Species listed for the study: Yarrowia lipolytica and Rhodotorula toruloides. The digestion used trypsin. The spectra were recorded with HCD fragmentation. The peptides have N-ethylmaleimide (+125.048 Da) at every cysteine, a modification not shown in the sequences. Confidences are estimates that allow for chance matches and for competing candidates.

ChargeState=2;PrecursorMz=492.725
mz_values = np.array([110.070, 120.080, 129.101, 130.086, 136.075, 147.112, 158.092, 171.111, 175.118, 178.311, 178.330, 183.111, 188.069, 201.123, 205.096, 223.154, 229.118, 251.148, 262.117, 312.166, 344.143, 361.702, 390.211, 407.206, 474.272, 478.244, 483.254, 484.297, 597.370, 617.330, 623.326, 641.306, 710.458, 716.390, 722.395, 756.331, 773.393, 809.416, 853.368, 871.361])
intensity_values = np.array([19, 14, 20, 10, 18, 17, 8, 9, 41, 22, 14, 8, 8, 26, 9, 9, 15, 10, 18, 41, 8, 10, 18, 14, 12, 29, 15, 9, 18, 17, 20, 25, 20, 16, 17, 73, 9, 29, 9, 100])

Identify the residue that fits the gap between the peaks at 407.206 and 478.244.
The step is 71.038; alanine (A) has residue mass 71.037 and matches it.

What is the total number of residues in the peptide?
8 residues long.

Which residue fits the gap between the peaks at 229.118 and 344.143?
That is a gap of 115.025, so it matches aspartate (D) (residue mass 115.027).

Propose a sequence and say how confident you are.
IDDYAMTR - 0.99

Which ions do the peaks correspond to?
175.118,y1+
407.206,y3+
478.244,y4+
641.306,y5+
756.331,y6+
871.361,y7+
229.118,b2+
344.143,b3+
158.092,y1-NH3+
201.123,a2+
136.075,imm(Y)

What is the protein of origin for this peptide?
T-complex protein 1 subunit delta (FGENESH: predicted gene_7.144, A0A0K3CG38, Rhodotorula toruloides), residues 532 to 539 (shared; other genes: 2).

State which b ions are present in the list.
b2 and b3.